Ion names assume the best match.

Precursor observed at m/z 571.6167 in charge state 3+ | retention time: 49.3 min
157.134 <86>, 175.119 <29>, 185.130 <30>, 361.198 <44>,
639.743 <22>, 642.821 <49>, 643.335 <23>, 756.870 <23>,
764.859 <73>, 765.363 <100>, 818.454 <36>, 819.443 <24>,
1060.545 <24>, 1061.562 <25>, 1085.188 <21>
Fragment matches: y1 175.12; y2 361.20; y6 818.45; y8 1060.55; y10++ 642.82; y12++ 764.86; b2 185.13; a2 157.13; y12++ isotope 765.36
Possible peptides:
#1 ALDESHNQSLKEWR - very likely, 90%
Molecular formula: C73H113N23O25
Monoisotopic mass: 1711.8278 Da
Precursor error: +0.3 ppm
Bonds covered: 6 of 13
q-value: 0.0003
From protein: Serine/threonine-protein kinase 10 (Stk10, O55098)
Residues: 900-913
Organism: Mus musculus
Observed mass: 1711.828 Da
Residues the ladder does not order: A1-L2, D3-E4, S5-H6, N7-Q8, S9-E12

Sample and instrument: Species of origin: Mus musculus. The proteins were cleaved with trypsin. The spectra come from Orbitrap Exploris 480, and fragmentation was by HCD.